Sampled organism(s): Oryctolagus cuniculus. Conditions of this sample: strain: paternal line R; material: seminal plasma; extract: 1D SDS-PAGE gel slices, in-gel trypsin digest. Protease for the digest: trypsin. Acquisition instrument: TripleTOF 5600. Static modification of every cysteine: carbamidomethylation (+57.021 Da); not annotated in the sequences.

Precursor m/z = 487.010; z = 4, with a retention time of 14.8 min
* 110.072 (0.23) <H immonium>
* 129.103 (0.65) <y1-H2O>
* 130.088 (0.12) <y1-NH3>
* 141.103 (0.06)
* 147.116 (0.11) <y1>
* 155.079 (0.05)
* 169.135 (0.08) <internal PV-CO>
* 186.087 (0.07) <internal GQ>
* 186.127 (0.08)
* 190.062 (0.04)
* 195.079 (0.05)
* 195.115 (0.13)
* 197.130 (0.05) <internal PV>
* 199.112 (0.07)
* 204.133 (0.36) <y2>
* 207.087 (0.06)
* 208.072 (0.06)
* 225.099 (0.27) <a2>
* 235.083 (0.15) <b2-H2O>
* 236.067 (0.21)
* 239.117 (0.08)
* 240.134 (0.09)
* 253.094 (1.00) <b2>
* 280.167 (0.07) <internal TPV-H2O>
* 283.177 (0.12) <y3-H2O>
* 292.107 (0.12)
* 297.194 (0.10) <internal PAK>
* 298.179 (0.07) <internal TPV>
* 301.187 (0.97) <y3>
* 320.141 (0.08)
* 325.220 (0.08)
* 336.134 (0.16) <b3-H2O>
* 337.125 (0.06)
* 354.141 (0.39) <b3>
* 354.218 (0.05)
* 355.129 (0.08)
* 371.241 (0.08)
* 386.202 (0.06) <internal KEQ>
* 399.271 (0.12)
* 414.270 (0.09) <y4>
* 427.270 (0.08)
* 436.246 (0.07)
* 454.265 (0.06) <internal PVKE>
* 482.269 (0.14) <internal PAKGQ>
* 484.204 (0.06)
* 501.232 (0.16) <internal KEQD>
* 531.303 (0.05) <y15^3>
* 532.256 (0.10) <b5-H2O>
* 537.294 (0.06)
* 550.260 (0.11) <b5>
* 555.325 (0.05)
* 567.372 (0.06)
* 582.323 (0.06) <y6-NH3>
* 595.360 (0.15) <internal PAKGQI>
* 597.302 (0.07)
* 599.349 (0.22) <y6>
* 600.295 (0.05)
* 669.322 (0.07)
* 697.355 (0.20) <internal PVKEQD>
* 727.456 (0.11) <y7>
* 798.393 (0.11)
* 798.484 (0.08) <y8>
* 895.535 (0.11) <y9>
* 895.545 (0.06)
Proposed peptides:
#1 DHTPVKEQDPAKGQIPGK	99%
Formula: C84H137N25O28
Bonds covered: 11 of 17
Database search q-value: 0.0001
Protein match: Uncharacterized protein (U3KPB9)
Order not fixed by the main ion series: D1-H2, P4-V5, K6-D9, G13-Q14